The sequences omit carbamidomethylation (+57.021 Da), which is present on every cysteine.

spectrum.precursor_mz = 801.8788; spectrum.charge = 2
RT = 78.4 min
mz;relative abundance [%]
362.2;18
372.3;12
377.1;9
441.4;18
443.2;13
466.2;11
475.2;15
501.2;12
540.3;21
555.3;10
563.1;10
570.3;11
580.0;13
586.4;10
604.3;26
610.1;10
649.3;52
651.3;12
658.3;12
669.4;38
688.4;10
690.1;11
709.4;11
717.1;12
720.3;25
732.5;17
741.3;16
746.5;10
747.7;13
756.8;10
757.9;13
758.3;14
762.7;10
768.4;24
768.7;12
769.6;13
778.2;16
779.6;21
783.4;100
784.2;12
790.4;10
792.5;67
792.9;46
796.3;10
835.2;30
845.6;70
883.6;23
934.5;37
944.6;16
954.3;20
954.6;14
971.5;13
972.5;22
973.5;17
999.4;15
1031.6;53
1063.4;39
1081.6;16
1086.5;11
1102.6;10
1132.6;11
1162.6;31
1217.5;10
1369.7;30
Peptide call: AAGAAVVEVDAPMMDR 90%
PTMs: none | Elemental formula: C66H111N19O23S2 | Monoisotopic mass: 1601.7542 Da | Matched intensity: 33% | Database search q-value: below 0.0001 | From protein: Amidase domain-containing protein (AB1Y20_001665, A0AB34KBI7) | Precursor neutral mass: 1601.743 Da | Residues whose order the peaks leave open: A1-V6, P12-R16
Peak assignments: 649.3: y5 | 720.3: y6 | 835.2: y7 | 934.5: y8 | 1063.4: y9 | 1162.6: y10 | 441.4: b6 | 540.3: b7 | 669.4: b8 | 768.4: b9 | 883.6: b10 | 954.6: b11 | 651.3: b8-H2O | 792.5: p-H2O^2

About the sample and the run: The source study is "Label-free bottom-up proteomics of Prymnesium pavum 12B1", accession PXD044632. Organism: Prymnesium parvum. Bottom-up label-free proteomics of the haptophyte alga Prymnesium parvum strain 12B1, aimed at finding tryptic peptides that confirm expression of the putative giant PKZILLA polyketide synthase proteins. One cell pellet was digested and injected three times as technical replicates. Digestion: trypsin. The instrument in this experiment was Orbitrap Fusion; ions were fragmented by CID. The fragment scans are low resolution (about ±0.5 m/z).